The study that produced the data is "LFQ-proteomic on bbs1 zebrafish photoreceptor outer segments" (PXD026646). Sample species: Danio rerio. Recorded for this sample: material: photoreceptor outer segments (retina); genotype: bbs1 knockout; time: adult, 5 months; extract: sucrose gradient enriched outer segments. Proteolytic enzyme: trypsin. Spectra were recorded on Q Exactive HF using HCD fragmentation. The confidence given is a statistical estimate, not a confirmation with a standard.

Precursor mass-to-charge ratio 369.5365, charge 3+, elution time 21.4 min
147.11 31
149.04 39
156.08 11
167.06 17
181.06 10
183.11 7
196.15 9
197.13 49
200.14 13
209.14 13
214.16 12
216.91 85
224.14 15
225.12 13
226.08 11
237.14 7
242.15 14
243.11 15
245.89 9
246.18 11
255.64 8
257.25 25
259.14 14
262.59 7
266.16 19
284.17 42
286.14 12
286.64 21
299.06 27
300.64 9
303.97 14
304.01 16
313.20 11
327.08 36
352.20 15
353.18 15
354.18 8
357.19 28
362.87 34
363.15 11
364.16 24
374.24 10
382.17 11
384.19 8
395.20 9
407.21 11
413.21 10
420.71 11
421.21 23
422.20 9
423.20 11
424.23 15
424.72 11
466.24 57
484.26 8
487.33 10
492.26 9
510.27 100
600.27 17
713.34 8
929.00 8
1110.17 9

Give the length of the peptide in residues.
Residue count: 9.

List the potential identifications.
QIQNIPEHK
How sure: almost certain

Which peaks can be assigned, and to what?
ion	m/z
y1	147.11
a2	214.16
b2-H2O	224.14
b2-NH3	225.12
b2	242.15
y4++	255.64
y2-H2O	266.16
y2	284.17
b3-H2O	352.20
b3-NH3	353.18
internal PEH	364.16
y3-H2O	395.20
y3	413.21
y7-H2O++	424.23
y7-NH3++	424.72
b4-H2O	466.24
b4	484.26
y4-H2O	492.26
y4	510.27

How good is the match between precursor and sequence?
The m/z should be 369.5366 in theory, so the error is -0.3 ppm.

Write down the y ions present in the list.
y1, y2, y3 and y4.

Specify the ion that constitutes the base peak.
At m/z 510.27: y4, corresponding to the last 4 residues (PEHK), charge 1+.